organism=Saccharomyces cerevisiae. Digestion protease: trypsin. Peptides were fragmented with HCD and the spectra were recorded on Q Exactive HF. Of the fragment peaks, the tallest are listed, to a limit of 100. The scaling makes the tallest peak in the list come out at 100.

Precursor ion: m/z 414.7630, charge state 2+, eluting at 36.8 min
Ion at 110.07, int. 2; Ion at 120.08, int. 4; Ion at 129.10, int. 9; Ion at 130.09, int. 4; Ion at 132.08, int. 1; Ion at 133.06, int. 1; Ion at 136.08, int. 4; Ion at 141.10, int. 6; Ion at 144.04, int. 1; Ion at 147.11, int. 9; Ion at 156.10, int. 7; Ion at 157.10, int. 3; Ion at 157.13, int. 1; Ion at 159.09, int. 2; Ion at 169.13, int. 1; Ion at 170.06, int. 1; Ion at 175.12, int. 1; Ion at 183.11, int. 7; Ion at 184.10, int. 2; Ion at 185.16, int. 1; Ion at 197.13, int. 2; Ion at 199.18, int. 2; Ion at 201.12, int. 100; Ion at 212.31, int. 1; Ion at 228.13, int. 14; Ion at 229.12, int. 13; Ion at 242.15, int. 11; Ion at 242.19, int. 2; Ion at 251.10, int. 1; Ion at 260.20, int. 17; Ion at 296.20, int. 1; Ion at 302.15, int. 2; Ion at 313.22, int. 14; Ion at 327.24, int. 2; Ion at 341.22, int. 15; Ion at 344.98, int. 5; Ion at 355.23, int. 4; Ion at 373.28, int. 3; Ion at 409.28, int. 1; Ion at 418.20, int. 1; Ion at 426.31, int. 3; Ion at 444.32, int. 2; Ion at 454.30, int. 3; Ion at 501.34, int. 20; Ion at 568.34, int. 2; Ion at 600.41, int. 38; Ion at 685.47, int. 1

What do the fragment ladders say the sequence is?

The precursor, m/z 414.7630 with charge state 2+, has neutral mass 827.511 Da.

Here is the y series, read from the C-terminus and starting from water plus a proton (19.018):
y1 147.11: +128.09 = K
y2 260.20: +113.09 = L/I
y3 373.28: +113.08 = L/I
y4 444.32: +71.04 = A
y5 501.34: +57.02 = G
y6 600.41: +99.07 = V
From the last y ion to the intact peptide (MH+): 228.11 = perhaps D + L/I, or E + V, or M + P (order unknown)

What the steps support is [228.11]VGALLK; they leave the rest open. Each L may be isoleucine.

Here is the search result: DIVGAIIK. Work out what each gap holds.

DI weighs 228.111, for the gap of 228.11.
Total: 827.512 Da calculated, 827.511 Da from the precursor.

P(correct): 99%
Assignments:
y1+: 147.11
y2+: 260.20
y3+: 373.28
y4+: 444.32
y5+: 501.34
y6+: 600.41
b2+: 229.12
y1-H2O+: 129.10
y1-NH3+: 130.09
y2-H2O+: 242.19
y4-H2O+: 426.31
a2+: 201.12
int(VG): 157.10
int(VGA): 228.13
int(GAI): 242.15
int(IVGA): 341.22
int(GAII): 355.23